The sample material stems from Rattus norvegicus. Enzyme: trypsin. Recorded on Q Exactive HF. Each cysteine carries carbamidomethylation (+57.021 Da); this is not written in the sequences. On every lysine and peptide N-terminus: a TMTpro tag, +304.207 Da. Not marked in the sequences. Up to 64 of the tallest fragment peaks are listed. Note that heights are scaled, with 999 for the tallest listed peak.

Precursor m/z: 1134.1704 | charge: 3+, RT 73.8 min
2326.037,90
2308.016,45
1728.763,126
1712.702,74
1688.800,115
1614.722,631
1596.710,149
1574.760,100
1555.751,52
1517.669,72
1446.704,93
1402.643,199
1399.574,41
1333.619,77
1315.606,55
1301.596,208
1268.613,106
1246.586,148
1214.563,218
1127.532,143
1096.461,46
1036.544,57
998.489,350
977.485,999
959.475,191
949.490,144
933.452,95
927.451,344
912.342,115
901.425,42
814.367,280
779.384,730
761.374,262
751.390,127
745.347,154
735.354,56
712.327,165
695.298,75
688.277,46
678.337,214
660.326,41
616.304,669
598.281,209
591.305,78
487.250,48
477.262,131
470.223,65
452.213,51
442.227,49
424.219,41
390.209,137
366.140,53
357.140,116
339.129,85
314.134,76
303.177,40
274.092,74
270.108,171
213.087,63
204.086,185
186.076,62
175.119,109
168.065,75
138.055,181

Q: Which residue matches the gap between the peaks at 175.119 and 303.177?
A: The gap is 128.058, which matches glutamine (Q), residue mass 128.059.

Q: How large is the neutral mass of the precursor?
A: Using (m/z − 1.00728) × 3, the mass is 3399.489 Da.

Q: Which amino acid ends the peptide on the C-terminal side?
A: Arginine [R].

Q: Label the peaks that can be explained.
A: {"175.12": "y_1", "303.18": "y_2", "390.21": "y_3", "616.30": "y_5", "745.35": "y_6", "912.34": "y_7", "1096.46": "y_9", "1399.57": "y_12", "1712.70": "y_15", "477.26": "b_2", "591.31": "b_4", "678.34": "b_5", "779.38": "b_6", "977.49": "b_8", "1246.59": "b_11", "1333.62": "b_12", "1446.70": "b_13", "1574.76": "b_14", "1688.80": "b_15", "814.37": "y_7-98", "927.45": "y_8-98", "998.49": "y_9-98", "1127.53": "y_10-98", "1214.56": "y_11-98", "1301.60": "y_12-98", "1402.64": "y_13-98", "1517.67": "y_14-98", "1614.72": "y_15-98", "1728.76": "y_16-98", "2326.04": "y_22-98", "660.33": "b_5-18", "761.37": "b_6-18", "959.48": "b_8-18", "1315.61": "b_12-18", "751.39": "a_6", "949.49": "a_8", "213.09": "internal PD", "270.11": "internal PGD", "314.13": "internal PDT", "357.14": "internal PGDS", "470.22": "internal PGDSL", "598.28": "internal PGDSLQ"}

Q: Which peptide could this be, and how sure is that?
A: GDGGSTPTPGDSLQNPDTSSEALS[+79.9663]EPESQR
P(correct): 99%
Runners-up: none found

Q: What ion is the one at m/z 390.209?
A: mz=390.209; ion=y_3; description=the last 3 residues (SQR), charge 1+

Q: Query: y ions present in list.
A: y1, y2, y3, y5, y6, y7, y9, y12 and y15.